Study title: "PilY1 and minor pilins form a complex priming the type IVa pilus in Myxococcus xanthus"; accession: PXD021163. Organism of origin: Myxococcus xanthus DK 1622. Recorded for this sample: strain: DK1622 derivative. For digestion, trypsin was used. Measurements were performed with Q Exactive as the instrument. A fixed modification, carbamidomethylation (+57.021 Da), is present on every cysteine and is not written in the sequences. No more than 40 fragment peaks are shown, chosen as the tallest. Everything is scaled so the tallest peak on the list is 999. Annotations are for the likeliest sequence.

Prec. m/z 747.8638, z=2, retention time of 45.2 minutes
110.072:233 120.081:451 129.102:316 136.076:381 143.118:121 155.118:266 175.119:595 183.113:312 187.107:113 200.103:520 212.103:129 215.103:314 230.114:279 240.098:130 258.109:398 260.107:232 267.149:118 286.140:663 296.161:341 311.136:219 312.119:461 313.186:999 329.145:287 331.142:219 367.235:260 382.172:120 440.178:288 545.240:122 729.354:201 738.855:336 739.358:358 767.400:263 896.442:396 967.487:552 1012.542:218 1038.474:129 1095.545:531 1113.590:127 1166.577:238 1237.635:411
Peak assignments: 175.119 is y1 +R, 767.400 is y7, 896.442 is y8 +E, 967.487 is y9 +A, 1095.545 is y11 +GA, 1166.577 is y12 +A, 1237.635 is y13 +A, 258.109 is b2 +QE, 329.145 is b3 +A, 240.098 is b2-18, 311.136 is b3-18, 312.119 is b3-17, 382.172 is b4-18, 440.178 is b5-17, 230.114 is a2, 738.855 is precursor-18^2, 739.358 is precursor-17^2, 200.103 is int(AAG), 136.076 is imm(Y)
Leading candidate: QEAAGAAESYLSAAR (99%)
Modifications: none; Formula: C62H99N19O24; Monoisotopic mass: 1493.7110 Da; Backbone bonds with an ion: 7 of 14; Protein's organism: Myxococcus xanthus